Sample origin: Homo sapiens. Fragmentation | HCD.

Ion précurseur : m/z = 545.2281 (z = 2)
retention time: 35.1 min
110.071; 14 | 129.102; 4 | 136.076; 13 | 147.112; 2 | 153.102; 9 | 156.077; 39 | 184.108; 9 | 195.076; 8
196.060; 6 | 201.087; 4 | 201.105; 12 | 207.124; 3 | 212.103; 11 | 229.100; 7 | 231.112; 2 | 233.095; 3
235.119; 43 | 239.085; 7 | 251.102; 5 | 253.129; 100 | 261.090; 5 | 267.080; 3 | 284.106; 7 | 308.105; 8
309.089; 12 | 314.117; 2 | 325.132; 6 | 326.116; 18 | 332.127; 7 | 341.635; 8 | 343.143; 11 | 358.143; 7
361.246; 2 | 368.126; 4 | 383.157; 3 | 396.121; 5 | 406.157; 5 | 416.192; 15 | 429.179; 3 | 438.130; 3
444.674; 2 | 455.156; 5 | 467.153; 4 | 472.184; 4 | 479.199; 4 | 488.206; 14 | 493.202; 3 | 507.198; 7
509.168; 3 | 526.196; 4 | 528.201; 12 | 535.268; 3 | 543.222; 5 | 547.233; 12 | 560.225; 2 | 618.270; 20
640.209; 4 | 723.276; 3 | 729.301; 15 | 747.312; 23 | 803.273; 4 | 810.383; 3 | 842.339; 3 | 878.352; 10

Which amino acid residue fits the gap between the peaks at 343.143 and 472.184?
The separation is 129.041, consistent with glutamate (E) at residue mass 129.043.

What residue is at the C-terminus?
Histidine (H)

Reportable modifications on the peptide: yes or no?
The answer is no.

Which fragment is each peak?
- 110.071: immonium H
- 136.076: immonium Y
- 156.077: y1
- 184.108: a2
- 195.076: b2-NH3
- 201.087: internal EA
- 201.105: internal PM-CO
- 212.103: b2
- 229.100: internal PM
- 233.095: internal ME-CO
- 235.119: y2-H2O
- 253.129: y2
- 261.090: internal ME
- 314.117: internal MEA-H2O
- 325.132: b3-H2O
- 326.116: b3-NH3
- 332.127: internal MEA
- 343.143: b3
- 358.143: internal PME
- 416.192: y3
- 429.179: internal PMEA
- 455.156: b4-NH3
- 472.184: b4
- 479.199: y8-H2O^2+
- 488.206: y8^2+
- 526.196: b5-NH3
- 543.222: b5
- 547.233: y4
- 618.270: y5
- 729.301: y6-H2O
- 747.312: y6
- 878.352: y7

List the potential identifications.
1) NPMEAMYPH - very strong, 99%

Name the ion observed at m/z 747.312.
m/z 747.312 is y6: the last 6 residues (EAMYPH), charge 1+.